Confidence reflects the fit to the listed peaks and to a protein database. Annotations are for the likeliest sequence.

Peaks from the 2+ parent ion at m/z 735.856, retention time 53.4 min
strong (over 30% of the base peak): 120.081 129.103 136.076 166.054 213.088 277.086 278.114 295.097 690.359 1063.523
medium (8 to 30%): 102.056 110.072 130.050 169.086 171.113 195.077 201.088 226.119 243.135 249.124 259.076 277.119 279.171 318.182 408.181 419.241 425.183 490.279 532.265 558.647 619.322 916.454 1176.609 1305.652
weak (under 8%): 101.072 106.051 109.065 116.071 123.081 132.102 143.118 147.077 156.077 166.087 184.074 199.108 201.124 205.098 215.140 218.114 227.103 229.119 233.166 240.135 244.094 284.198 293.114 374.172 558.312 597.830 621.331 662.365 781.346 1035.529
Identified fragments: y2-H2O 277.086 | y1 166.054 | immonium F 120.081 | b7 690.359 | y2 295.097 | b10 1063.523 | b11 1176.609 | b9 916.454 | b6 619.322 | internal EF 277.119 | immonium E 102.056 | immonium H 110.072 | b10++ 532.265 | b12 1305.652 | b4 419.241 | internal IE 243.135 | y3 408.181 | b5 490.279 | internal EF-CO 249.124 | internal AE 201.088 | internal PE 227.103 | internal PEF 374.172 | a10 1035.529 | internal IE-CO 215.140 | y6 781.346 | a7 662.365 | internal PE-CO 199.108
Hits:
* APIHAEAPEFIEM(+15.99) (confidence 99%)
Calculated monoisotopic mass: 1469.6861 Da; Explained intensity: 60%; Protein match: ATP synthase F(1) complex catalytic subunit beta, mitochondrial (Atp5f1b, P56480); Order taken from the database: A1-H4, P8-E9

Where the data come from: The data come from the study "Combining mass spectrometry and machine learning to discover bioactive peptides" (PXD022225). organism=Mus musculus. The sample: material: brain; strain: C57BL/KS; genotype: Lepr db/+; health: lean control; time: age 15 weeks. Protease: none. Fragmented by HCD.